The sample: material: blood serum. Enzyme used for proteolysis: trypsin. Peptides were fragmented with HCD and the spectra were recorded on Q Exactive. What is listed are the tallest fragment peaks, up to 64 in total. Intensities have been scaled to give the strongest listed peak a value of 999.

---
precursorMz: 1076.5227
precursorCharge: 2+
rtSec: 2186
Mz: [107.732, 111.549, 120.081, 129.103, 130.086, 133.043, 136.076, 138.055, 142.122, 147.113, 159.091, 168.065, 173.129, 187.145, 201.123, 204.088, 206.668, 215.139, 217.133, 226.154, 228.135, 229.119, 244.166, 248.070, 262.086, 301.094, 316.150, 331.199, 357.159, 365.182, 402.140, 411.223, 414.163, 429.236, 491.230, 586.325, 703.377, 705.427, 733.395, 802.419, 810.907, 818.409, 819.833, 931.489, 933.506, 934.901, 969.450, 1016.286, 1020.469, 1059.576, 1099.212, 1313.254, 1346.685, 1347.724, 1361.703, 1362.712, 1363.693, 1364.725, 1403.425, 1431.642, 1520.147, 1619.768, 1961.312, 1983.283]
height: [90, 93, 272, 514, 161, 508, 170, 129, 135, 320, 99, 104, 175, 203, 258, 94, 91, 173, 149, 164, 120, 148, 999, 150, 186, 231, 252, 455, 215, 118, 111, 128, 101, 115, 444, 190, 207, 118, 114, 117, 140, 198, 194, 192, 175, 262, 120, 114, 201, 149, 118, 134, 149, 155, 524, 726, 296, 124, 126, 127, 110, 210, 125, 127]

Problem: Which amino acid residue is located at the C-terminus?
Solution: Lysine [K].

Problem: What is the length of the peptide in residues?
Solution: The peptide has 19 residues.

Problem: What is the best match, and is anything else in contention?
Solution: ITC[+57.0215]SASGEWTKLDLVC[+57.0215]SPK
Certainty: 99%

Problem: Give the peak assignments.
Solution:
129.103 → y(1)-H2O
130.086 → y(1)-NH3
133.043 → imm(C(cam))
147.113 → y(1)
159.091 → imm(W)
187.145 → a(2)
215.139 → b(2)
226.154 → y(2)-H2O
244.166 → y(2)
331.199 → y(3)
357.159 → b(3)-H2O
491.230 → y(4)
703.377 → y(6)
818.409 → y(7)
931.489 → y(8)
969.450 → y(17)++
1059.576 → y(9)
1431.642 → b(13)-H2O

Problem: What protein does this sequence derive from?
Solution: Beta-2-glycoprotein 1 (LOC106585643, A0A1S3PIP9), residues 67 to 85 (other genes whose proteins hold it: 1).